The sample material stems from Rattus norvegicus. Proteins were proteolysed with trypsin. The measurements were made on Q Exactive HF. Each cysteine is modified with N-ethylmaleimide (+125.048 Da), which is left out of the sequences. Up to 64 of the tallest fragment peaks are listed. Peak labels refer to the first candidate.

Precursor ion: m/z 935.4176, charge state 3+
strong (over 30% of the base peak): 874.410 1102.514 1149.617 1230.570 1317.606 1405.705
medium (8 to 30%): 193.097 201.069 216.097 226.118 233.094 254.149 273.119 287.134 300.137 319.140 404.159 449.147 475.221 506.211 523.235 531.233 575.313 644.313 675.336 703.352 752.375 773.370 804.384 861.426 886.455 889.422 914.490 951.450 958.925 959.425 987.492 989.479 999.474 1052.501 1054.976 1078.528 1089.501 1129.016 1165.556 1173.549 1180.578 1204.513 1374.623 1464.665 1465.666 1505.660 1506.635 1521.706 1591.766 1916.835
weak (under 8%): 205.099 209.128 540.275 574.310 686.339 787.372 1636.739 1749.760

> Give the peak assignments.
a2+ at 193.097, y2-NH3+ at 273.119, b3+ at 449.147, y4+ at 475.221, y6+ at 675.336, y12++ at 703.352, y7-NH3+ at 787.372, y7+ at 804.384, y15++ at 889.422, y8+ at 951.450, y17++ at 999.474, y9+ at 1052.501, y18-NH3++ at 1054.976, y19++ at 1129.016, y10+ at 1180.578, y12+ at 1405.705, y14+ at 1591.766

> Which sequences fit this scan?
GYCVMQGYWGEPQKTFETVGQDR (0.99)
Probably mixed in: MTNGFSGADLTEICQR, charge 2, m/z 934.42; its peaks: b2+ at 233.094, b4+ at 404.159, y3+ at 531.233, y4+ at 644.313, y6+ at 874.410, y7+ at 987.492, y8+ at 1102.514, y9+ at 1173.549, y10+ at 1230.570, y11+ at 1317.606, y12+ at 1464.665